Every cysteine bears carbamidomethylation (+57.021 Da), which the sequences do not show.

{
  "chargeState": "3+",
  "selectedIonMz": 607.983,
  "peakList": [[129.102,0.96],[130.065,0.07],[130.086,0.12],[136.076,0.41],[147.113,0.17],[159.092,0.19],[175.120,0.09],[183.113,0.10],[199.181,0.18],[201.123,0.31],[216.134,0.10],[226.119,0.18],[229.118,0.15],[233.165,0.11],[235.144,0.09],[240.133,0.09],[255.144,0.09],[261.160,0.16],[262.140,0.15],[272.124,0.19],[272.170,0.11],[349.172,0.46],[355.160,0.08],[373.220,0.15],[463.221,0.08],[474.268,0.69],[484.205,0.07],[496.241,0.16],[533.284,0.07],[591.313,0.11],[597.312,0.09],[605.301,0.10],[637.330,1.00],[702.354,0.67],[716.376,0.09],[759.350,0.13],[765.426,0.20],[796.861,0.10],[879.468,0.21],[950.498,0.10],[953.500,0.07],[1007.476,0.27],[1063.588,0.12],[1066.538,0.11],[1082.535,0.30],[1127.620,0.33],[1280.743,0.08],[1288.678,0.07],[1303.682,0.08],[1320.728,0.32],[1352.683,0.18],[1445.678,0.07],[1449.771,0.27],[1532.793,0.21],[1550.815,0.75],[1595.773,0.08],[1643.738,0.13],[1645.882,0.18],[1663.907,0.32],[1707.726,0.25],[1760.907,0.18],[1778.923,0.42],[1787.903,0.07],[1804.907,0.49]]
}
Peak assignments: 175.120 y1, 272.170 y2, 373.220 y3, 474.268 y4, 637.330 y5, 765.426 y6, 879.468 y7, 950.498 y8, 1063.588 y9, 1320.728 y11, 1449.771 y12, 1550.815 y13, 1663.907 y14, 272.124 b2, 759.350 b6, 255.144 y2-NH3, 716.376 y12-H2O(2+), 1532.793 y13-H2O, 1645.882 y14-H2O, 355.160 b3-H2O, 484.205 b4-H2O, 463.221 internal-YTTP, 136.076 imm(Y)
Top hit: (+43.01)-DLTEKELANKYTTPR (prob. 80%)
Observed mass: 1820.927 Da

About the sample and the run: In terms of species, the sample is from Nematostella vectensis. Protease: trypsin. MS instrument: Q Exactive. Processing: isotope clusters collapsed and converted to charge 1; other peaks left as measured.